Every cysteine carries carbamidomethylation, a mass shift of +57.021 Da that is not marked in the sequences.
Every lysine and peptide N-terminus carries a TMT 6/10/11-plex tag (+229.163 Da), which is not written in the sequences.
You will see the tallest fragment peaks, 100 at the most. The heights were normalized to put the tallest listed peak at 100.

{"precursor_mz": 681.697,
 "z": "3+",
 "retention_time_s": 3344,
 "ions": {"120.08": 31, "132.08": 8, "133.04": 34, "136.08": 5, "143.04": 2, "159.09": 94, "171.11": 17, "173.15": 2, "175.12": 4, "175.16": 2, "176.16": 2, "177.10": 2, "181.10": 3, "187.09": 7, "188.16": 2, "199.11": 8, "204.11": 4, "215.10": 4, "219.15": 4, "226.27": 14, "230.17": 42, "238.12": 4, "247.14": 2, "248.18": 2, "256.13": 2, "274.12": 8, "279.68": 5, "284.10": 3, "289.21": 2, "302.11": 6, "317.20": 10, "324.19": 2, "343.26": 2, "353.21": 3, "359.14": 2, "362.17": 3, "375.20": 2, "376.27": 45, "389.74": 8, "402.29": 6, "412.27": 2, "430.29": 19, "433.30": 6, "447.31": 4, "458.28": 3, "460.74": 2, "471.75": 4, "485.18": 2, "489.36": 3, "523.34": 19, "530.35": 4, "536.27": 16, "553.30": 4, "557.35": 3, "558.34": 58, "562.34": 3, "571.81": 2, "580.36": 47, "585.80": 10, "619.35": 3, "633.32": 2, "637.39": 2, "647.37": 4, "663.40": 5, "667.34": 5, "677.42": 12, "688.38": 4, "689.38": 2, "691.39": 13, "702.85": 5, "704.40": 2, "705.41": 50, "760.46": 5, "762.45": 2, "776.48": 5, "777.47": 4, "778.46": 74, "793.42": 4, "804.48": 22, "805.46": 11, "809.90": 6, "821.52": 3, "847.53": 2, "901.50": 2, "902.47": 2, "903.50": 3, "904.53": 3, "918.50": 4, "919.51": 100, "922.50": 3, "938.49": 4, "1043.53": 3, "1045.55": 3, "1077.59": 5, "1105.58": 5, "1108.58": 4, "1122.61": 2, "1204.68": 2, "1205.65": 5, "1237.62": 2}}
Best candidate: SIQFVDWCPTGFK [firm, 99%]
Mods: only the fixed ones
Molecular formula: C90[13C]8H145N19[15N]2O24S
Calculated monoisotopic mass: 2042.0701 Da
Explained intensity: 75%
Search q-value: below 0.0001
Observed mass: 2042.069 Da
Stretches of unproven order: P9-T10
Interpreted peaks:
120.08,imm F
133.04,imm C(cam)
159.09,imm W
171.11,internal-PT-CO
181.10,internal-PT-H2O
199.11,internal-PT
215.10,internal-VD
219.15,internal-FV-CO
230.17,cleaved tag
247.14,internal-FV
274.12,internal-DW-CO
289.21,a1
302.11,internal-DW
317.20,b1
359.14,internal-CPT
362.17,internal-FVD
375.20,internal-QFV
376.27,y1
389.74,y5 2+
402.29,a2
412.27,b2-H2O
430.29,b2
460.74,y6-H2O 2+
523.34,y2
530.35,a3
558.34,b3
580.36,y3
663.40,y4-H2O
677.42,a4
688.38,b4-NH3
705.41,b4
760.46,y5-H2O
778.46,y5
804.48,b5
901.50,b6-H2O
919.51,b6
938.49,y6
1077.59,a7
1105.58,b7

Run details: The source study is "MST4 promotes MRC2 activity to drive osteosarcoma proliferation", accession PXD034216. Species sampled: Homo sapiens. Sample conditions: strain: SaOS-2; material: osteosarcoma cells; tmt mix: MST4 overexpression and empty vector control, three replicates each. Proteolysis was carried out with trypsin. Instrument = Orbitrap Fusion; fragmentation = HCD.